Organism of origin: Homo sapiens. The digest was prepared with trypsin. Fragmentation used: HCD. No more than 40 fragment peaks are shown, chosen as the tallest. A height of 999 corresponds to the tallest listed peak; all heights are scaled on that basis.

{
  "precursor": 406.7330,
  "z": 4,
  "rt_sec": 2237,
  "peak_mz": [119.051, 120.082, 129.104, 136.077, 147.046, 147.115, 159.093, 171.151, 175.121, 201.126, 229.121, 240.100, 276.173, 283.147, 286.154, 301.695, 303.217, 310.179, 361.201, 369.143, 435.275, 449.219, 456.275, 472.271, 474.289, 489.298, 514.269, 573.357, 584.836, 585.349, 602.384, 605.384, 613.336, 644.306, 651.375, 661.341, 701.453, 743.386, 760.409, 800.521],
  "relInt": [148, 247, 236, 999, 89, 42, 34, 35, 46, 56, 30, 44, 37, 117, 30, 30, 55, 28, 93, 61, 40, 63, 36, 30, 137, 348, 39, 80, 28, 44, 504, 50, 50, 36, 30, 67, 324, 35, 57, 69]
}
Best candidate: YFKQQEVVLWRK
Estimated probability: 99%
Runners-up: -
Calculated mass: 1622.8933 Da
Precursor mass error: +5.9 ppm
Bonds covered: 6 of 11
Source protein: Vacuolar protein sorting-associated protein 26B (VPS26B, Q4G0F5)
Measured neutral mass: 1622.903 Da
Interpreted peaks:
* 136.077 = imm(Y)
* 602.384 = y4
* 489.298 = y3
* 701.453 = y5
* 120.082 = imm(F)
* 129.104 = y1-18
* 283.147 = a2
* 800.521 = y6
* 201.126 = int EV-28
* 303.217 = y2
* 147.115 = y1
* 514.269 = int KQQE
* 276.173 = int FK
* 456.275 = int LWR
* 159.093 = imm(W)
* 472.271 = y3-17
* 229.121 = int EV
* 301.695 = y4^2+
* 584.836 = y9-17^2+